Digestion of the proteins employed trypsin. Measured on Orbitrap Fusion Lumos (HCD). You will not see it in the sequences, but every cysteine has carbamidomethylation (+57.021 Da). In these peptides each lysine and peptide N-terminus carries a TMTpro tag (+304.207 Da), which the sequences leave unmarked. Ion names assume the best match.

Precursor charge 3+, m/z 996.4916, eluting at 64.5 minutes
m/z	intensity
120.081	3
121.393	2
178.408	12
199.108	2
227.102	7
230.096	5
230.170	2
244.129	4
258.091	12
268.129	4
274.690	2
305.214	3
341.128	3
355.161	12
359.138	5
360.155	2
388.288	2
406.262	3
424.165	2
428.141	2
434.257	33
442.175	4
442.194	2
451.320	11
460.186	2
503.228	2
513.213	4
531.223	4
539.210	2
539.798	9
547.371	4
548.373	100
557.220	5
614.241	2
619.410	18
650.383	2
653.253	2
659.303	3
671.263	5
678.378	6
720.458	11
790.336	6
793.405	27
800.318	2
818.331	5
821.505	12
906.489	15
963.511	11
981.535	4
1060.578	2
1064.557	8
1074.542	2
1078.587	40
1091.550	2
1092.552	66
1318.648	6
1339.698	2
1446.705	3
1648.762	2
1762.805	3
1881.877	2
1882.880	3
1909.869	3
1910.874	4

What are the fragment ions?
451.320 y1, 548.373 y2, 274.690 y2++, 619.410 y3, 720.458 y4, 821.505 y5, 981.535 y6, 1078.587 y7, 539.798 y7++, 1339.698 y10, 434.257 b1, 678.378 b3, 793.405 b4, 906.489 b5, 963.511 b6, 1092.552 b7, 1318.648 b9, 1446.705 b10, 1648.762 b12, 1762.805 b14, 1909.869 b15, 1060.578 y7-H2O, 1074.542 b7-H2O, 406.262 a1, 650.383 a3, 1064.557 a7, 1881.877 a15, 199.108 int. EP-CO, 227.102 int. EP, 230.096 int. PC-CO, 258.091 int. PC, 341.128 int. PCT-H2O, 355.161 int. PEQ, 359.138 int. PCT, 360.155 int. PFD, 442.194 int. PEQS, 460.186 int. PCTT, 531.223 int. PCTTA, 557.220 int. PEQSN[Deamidated], 614.241 int. PEQSN[Deamidated]G, 659.303 int. PFDLGE, 120.081 immonium F, 305.214 whole tag, 1882.880 a15 iso1, 1910.874 b15 iso1

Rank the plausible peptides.
EPFDLGEPEQSN[Deamidated]GGFPCTTAPK, 0.95

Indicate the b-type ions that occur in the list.
b1, b3, b4, b5, b6, b7, b9, b10, b12, b14 and b15.